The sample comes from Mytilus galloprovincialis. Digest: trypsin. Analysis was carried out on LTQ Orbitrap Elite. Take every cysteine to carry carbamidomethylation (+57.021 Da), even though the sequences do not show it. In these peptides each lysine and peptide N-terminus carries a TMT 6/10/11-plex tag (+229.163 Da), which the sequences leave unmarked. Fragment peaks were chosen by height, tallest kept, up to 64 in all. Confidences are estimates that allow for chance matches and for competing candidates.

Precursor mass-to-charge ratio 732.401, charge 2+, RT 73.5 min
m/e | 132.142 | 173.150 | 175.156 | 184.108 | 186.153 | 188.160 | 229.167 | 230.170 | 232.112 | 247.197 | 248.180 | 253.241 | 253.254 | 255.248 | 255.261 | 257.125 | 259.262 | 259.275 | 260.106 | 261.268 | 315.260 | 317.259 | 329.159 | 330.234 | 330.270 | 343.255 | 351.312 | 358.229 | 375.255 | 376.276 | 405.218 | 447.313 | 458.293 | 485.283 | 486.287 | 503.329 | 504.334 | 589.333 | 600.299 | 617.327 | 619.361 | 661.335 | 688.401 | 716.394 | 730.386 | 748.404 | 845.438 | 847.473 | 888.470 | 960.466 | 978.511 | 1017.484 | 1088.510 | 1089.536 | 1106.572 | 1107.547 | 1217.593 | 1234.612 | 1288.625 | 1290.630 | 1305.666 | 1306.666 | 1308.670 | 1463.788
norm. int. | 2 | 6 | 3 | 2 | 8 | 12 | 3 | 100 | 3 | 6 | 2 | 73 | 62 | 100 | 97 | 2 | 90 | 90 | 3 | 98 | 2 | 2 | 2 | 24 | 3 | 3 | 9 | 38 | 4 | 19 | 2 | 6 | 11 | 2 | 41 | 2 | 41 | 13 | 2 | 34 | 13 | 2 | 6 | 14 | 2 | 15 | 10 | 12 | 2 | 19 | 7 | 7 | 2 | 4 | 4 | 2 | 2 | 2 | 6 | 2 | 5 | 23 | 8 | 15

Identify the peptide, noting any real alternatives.
1. QQMVEDGAK (confidence 99%)

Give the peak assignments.
y1 376.276; y2 447.313; y3 504.334; y4 619.361; y5 748.404; y6 847.473; y7 978.511; y8 1106.572; b1 358.229; b2 486.287; b3 617.327; b4 716.394; b5 845.438; b6 960.466; b7 1017.484; y5-H2O 730.386; y8-NH3 1089.536; b3-NH3 600.299; a1 330.234; a2 458.293; a3 589.333; a4 688.401; precursor 1463.788; cleaved tag 230.170

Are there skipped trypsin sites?
Zero missed sites.